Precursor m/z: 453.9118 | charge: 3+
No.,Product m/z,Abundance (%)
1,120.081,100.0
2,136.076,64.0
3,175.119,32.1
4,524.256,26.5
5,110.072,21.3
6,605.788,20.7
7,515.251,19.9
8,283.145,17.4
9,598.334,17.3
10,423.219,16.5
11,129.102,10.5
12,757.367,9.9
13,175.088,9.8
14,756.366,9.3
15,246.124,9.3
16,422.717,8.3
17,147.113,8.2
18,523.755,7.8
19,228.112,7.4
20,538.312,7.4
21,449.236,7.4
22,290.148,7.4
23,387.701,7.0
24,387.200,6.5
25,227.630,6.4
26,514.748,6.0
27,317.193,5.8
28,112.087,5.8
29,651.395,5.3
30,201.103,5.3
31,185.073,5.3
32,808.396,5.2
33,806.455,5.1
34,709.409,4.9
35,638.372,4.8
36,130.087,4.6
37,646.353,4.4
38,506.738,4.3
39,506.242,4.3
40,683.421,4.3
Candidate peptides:
1. GRDVIGIAETGSGK	60%
Measured neutral mass: 1358.714 Da
Peak labels: 112.087 = Imm-R-NH3, 129.102 = y1-H2O+, 130.087 = y1-NH3+, 147.113 = y1+, 449.236 = y5+, 598.334 = b6+

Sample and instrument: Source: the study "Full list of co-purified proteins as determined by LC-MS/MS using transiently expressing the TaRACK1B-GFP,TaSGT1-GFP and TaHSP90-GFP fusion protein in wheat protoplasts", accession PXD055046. The sample is from Triticum aestivum. Recorded for this sample: material: protoplasts; genotype: transient expression of TaSGT1-GFP; treatment: bait TaSGT1-GFP; time: 16 h after transfection; extract: immunoprecipitation eluate. Proteins were cut into peptides with trypsin. The fragmentation method was HCD.